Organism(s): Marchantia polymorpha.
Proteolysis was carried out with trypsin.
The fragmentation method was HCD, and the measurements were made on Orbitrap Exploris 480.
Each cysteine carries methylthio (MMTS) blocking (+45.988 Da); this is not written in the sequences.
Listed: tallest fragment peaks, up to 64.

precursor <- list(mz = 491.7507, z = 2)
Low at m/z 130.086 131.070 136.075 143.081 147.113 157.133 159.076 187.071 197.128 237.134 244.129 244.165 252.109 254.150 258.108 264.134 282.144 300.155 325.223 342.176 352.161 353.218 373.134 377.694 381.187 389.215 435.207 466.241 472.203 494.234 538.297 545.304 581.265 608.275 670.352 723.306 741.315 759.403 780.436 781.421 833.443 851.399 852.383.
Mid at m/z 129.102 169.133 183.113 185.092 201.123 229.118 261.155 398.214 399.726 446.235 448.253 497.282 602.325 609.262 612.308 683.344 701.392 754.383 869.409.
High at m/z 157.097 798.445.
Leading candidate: IDAADVHNK
Match probability: 99%
Could also be: nothing close
Modified residues: none; Elemental formula: C41H67N13O15; Calculated mass: 981.4880 Da; Error: -1.1 ppm; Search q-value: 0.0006; Residues whose order the peaks leave open: none
Ion assignments:
147.113,y1
261.155,y2
398.214,y3
497.282,y4
612.308,y5
683.344,y6
342.176,y6^2+
754.383,y7
377.694,y7^2+
869.409,y8
435.207,y8^2+
229.118,b2
300.155,b3
129.102,y1-H2O
130.086,y1-NH3
244.129,y2-NH3
381.187,y3-NH3
851.399,y8-H2O
852.383,y8-NH3
282.144,b3-H2O
201.123,a2
258.108,int DAA
352.161,int DVH
373.134,int DAAD